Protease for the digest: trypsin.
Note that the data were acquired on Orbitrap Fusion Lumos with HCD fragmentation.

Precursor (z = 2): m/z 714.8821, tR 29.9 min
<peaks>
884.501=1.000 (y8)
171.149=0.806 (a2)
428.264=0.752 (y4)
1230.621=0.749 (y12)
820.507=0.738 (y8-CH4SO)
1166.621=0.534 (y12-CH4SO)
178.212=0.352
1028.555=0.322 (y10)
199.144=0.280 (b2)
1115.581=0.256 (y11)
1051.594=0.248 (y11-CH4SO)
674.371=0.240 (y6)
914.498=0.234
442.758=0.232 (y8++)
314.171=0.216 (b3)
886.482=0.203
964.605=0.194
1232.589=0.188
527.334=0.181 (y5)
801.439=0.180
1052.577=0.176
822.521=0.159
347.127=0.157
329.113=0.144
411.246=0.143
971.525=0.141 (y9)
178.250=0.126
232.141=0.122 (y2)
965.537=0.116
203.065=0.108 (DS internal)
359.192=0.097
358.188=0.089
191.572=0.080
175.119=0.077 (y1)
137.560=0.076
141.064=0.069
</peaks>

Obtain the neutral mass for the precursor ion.
Taking the proton mass 1.00728 off the m/z and then multiplying by 2 gives 1427.750 Da.

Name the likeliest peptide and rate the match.
  VVDSGSPIM[Oxidation]VPVGR	99%

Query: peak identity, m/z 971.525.
For m/z 971.525, the assignment is y9: the last 9 residues (SPIMVPVGR), charge 1+.

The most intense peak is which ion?
The signal at m/z 884.501 corresponds to y8, namely the last 8 residues (PIMVPVGR), charge 1+.

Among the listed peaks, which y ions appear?
y1, y2, y4, y5, y6, y8, y9, y10, y11 and y12.